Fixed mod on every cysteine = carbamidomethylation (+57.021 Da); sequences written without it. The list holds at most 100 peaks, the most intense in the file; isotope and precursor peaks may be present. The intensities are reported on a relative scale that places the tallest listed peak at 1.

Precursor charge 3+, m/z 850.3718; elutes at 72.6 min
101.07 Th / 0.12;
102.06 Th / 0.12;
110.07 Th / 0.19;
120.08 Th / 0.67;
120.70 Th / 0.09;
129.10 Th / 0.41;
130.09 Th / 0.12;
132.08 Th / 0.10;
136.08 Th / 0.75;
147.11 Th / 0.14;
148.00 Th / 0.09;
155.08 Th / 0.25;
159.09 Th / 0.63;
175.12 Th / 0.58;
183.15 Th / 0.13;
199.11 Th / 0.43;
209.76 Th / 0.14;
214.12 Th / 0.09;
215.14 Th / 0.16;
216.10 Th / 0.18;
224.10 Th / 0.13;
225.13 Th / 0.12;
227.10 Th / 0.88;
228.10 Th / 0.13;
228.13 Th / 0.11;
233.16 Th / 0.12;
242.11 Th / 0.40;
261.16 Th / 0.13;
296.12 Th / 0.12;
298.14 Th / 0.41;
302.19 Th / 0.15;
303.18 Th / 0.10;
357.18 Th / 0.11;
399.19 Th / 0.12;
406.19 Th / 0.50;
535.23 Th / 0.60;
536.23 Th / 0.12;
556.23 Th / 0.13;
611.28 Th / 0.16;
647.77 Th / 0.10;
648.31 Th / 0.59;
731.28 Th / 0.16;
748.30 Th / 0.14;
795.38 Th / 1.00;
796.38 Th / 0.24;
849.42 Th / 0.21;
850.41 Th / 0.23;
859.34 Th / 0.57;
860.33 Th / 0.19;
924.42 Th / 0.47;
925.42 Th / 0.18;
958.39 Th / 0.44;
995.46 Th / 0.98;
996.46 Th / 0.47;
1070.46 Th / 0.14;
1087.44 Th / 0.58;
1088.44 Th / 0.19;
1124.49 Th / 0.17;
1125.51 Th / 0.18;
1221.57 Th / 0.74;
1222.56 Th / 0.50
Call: WEYDHQVEPGSPEAEFLEACR (confidence 99%)
Monoisotopic mass: 2548.0965 Da | Precursor error: -1.1 ppm | Matched intensity: 79% | Bond coverage: 13 of 20 | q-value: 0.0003 | Protein match: coproporphyrinogen oxidase (PTTT1_LOCUS49914, A0A8J9T6A5) | Location: 278-298 | Neutral mass: 2548.094 Da | Residues whose order the peaks leave open: W1-H5, P9-S11, A19-C20
Assignments: 101.07 imm Q; 102.06 imm E; 110.07 imm H; 120.08 imm F; 136.08 imm Y; 155.08 int. PG; 159.09 imm W; 175.12 y(1)+; 199.11 int. EP-CO; 224.10 int. PGS-H2O; 227.10 int. EP; 228.10 int. EP isotope; 228.13 int. QV; 242.11 int. PGS; 261.16 int. FL; 298.14 int. PEA; 406.19 y(3)+; 535.23 y(4)+; 536.23 y(4)+ isotope; 611.28 y(10)++; 648.31 y(5)+; 731.28 b(5)+; 795.38 y(6)+; 796.38 y(6)+ isotope; 859.34 b(6)+; 860.33 b(6)+ isotope; 924.42 y(7)+; 925.42 y(7)+ isotope; 958.39 b(7)+; 995.46 y(8)+; 996.46 y(8)+ isotope; 1087.44 b(8)+; 1088.44 b(8)+ isotope; 1124.49 y(9)+; 1125.51 y(9)+ isotope; 1221.57 y(10)+

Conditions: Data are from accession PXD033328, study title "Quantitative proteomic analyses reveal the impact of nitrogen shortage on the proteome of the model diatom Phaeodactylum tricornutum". Biological source: Phaeodactylum tricornutum. Experimental condition: strain: Pt1 CCMP2561; material: cells; time: 7 days. Proteins were subjected to digestion with trypsin. Spectra from Q Exactive HF, fragmentation method HCD.